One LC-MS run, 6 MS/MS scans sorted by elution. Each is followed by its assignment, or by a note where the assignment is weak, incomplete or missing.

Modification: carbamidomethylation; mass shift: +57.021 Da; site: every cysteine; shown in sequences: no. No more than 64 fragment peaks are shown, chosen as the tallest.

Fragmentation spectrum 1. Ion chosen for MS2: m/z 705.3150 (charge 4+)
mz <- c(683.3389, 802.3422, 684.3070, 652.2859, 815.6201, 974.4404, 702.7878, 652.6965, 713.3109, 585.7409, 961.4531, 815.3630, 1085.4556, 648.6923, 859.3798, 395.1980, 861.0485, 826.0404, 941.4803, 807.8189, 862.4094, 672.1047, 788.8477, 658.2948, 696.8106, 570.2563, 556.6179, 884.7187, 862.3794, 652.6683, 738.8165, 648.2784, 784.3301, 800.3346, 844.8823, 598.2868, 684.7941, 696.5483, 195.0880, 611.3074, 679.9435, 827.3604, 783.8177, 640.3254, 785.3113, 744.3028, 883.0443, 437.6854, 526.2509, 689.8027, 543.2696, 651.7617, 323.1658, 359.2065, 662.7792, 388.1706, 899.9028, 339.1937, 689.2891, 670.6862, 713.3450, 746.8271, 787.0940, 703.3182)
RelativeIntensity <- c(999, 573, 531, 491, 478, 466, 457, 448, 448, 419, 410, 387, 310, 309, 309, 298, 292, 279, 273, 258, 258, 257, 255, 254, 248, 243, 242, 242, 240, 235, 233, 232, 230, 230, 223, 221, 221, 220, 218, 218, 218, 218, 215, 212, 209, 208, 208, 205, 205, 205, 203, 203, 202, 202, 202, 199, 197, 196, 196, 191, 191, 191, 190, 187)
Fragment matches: 598.2868 -> y5, 713.3109 -> y6, 974.4404 -> y8, 585.7409 -> b10^2, 702.7878 -> b12^2, 802.3422 -> b14^2, 395.1980 -> y3-17, 1085.4556 -> y9-17
Suggested sequence: THMADENKNEYAAQLQNFN[Deamidated]GEQHK
ID confidence: medium
Measured neutral mass: 2817.231 Da

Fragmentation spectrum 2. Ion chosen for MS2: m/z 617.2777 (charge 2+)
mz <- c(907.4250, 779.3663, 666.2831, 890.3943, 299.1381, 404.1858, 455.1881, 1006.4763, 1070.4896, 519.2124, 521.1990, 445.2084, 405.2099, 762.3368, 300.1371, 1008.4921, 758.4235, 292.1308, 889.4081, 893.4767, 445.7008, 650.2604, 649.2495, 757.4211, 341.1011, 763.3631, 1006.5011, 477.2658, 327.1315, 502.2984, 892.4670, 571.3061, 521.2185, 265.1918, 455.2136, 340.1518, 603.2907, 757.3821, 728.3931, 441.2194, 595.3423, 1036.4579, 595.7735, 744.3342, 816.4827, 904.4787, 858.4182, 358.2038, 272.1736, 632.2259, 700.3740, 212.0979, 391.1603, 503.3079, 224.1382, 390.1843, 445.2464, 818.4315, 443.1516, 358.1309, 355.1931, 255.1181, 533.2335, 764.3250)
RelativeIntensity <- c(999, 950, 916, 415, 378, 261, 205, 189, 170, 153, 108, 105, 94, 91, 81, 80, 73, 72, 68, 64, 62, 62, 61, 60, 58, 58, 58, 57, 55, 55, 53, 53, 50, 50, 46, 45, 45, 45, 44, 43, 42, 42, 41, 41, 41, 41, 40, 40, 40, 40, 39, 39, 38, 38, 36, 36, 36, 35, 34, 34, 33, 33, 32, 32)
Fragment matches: 404.1858 -> y3, 519.2124 -> y4, 666.2831 -> y5, 779.3663 -> y6, 390.1843 -> y6^2, 907.4250 -> y7, 1070.4896 -> y8, 327.1315 -> b2, 455.1881 -> b3, 649.2495 -> y5-17, 762.3368 -> y6-17, 889.4081 -> y7-18, 890.3943 -> y7-17, 445.2084 -> y7-18^2, 445.7008 -> y7-17^2, 299.1381 -> a2, 405.2099 -> int YQL
Suggested sequence: YYQLFDNDR
ID confidence: high
Formula: C56H76N14O18
Intensity explained: 68%
Measured neutral mass: 1232.541 Da

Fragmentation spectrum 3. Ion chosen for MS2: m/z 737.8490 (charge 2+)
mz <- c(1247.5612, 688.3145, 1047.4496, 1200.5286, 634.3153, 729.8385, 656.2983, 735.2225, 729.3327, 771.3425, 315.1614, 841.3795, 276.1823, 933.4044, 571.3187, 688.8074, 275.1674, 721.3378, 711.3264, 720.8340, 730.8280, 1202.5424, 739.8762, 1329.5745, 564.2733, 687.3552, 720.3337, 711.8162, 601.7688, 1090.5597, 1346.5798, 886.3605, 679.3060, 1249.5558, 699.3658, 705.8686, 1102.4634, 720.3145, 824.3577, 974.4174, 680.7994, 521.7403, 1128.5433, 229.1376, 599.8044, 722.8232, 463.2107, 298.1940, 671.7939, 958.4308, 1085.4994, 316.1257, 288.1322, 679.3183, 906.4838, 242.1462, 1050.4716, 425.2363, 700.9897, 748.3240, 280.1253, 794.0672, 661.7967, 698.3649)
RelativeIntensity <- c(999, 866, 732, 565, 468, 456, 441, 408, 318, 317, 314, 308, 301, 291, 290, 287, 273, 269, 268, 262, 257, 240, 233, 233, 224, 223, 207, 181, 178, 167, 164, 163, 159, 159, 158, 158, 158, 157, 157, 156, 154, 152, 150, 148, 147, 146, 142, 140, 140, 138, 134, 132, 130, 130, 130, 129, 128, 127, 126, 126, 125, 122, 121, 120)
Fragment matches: no assignments
Suggested sequence: no peptide assigned
Measured neutral mass: 1473.683 Da

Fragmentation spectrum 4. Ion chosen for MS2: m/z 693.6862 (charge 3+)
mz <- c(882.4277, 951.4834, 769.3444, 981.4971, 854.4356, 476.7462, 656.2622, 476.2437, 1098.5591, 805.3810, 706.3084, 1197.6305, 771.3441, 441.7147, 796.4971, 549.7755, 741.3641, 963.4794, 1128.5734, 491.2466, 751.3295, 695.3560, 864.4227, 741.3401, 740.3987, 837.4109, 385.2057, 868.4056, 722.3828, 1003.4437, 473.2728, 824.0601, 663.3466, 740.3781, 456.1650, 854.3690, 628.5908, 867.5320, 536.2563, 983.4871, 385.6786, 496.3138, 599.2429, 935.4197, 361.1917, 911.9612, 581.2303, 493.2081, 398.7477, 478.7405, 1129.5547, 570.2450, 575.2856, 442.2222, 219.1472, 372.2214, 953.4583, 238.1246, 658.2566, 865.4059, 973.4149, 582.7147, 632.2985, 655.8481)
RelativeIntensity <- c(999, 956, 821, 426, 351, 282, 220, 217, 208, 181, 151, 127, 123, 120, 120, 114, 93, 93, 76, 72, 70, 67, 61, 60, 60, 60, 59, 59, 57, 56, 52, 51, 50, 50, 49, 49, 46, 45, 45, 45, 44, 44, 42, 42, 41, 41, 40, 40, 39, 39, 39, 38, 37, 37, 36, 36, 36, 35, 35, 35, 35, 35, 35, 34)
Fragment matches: 740.3987 -> y6, 854.4356 -> y7, 951.4834 -> y8, 476.2437 -> y8^2, 1098.5591 -> y9, 549.7755 -> y9^2, 1197.6305 -> y10, 655.8481 -> y11^2, 599.2429 -> b6, 656.2622 -> b7, 769.3444 -> b8, 882.4277 -> b9, 441.7147 -> b9^2, 981.4971 -> b10, 491.2466 -> b10^2, 1128.5734 -> b11, 722.3828 -> y6-18, 837.4109 -> y7-17, 581.2303 -> b6-18, 751.3295 -> b8-18, 864.4227 -> b9-18, 963.4794 -> b10-18, 706.3084 -> int PNEDLH
Suggested sequence: TDHGSTGILVFPNEDLHVK
ID confidence: fairly high
Formula: C92H143N25O30
Intensity explained: 69%
Measured neutral mass: 2078.037 Da

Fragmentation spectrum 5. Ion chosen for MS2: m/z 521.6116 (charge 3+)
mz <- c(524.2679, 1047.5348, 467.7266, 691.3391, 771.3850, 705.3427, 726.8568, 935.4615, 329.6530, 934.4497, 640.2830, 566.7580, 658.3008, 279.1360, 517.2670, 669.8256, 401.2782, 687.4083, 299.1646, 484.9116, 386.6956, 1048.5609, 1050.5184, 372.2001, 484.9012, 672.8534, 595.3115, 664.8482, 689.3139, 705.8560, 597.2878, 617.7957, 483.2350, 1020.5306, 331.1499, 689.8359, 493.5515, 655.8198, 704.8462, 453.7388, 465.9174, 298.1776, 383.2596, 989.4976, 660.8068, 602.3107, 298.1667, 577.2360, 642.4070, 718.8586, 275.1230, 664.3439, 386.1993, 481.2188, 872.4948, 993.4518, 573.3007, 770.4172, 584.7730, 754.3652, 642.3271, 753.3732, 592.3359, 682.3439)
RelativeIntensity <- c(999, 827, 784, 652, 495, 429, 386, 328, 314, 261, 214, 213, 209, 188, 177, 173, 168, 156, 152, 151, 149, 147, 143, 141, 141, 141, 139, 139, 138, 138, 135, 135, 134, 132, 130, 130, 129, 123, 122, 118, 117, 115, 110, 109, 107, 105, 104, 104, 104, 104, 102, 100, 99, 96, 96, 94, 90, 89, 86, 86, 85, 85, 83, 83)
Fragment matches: 275.1230 -> b2, 658.3008 -> b6, 329.6530 -> b6^2, 771.3850 -> b7, 386.1993 -> b7^2, 934.4497 -> b8, 467.7266 -> b8^2, 1047.5348 -> b9, 524.2679 -> b9^2, 672.8534 -> b12^2, 640.2830 -> b6-18, 753.3732 -> b7-18, 754.3652 -> b7-17, 664.3439 -> b12-17^2, 664.8482 -> b12-17^2 M+1
Suggested sequence: HHGPQTLYLPVTLS
ID confidence: high
Formula: C72H111N19O20
Intensity explained: 39%
Measured neutral mass: 1561.813 Da

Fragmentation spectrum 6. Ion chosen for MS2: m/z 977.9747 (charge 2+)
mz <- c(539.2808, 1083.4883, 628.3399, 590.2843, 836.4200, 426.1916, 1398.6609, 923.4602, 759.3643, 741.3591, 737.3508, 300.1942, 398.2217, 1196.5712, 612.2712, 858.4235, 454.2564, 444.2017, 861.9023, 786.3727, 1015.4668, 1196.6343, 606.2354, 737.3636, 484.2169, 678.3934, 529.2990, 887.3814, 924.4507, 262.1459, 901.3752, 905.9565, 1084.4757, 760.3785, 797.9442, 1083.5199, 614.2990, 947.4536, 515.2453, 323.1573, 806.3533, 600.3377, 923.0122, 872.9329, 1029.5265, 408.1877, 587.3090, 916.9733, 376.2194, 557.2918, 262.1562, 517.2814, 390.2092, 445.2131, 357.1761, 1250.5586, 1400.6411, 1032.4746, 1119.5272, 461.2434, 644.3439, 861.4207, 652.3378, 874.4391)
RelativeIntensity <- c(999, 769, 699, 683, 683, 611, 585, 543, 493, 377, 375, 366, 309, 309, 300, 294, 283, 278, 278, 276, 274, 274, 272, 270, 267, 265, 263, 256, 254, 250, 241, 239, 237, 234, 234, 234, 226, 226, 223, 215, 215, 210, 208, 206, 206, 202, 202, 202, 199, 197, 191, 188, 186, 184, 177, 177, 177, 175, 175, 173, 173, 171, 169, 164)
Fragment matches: 262.1459 -> y2, 390.2092 -> y3, 461.2434 -> y4, 590.2843 -> y5, 737.3636 -> y6, 836.4200 -> y7, 923.4602 -> y8, 1083.4883 -> y9, 1196.5712 -> y10, 1398.6609 -> y12, 444.2017 -> b4, 557.2918 -> b5, 628.3399 -> b6, 759.3643 -> b7, 1032.4746 -> b9, 1119.5272 -> b10, 861.9023 -> y15-18^2, 426.1916 -> b4-18, 539.2808 -> b5-18, 741.3591 -> b7-18, 1015.4668 -> b9-17, 529.2990 -> a5, 600.3377 -> a6
Suggested sequence: DVQTLAMLCSVFEAQSR
ID confidence: high
Formula: C82H135N23O28S2
Intensity explained: 50%
Measured neutral mass: 1953.935 Da

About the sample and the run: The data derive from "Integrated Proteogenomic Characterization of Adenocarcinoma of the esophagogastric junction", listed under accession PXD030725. Sample from Homo sapiens. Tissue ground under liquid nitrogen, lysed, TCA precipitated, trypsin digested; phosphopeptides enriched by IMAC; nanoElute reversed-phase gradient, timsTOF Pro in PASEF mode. Sample details: material: esophagogastric junction tissue. Digested with trypsin.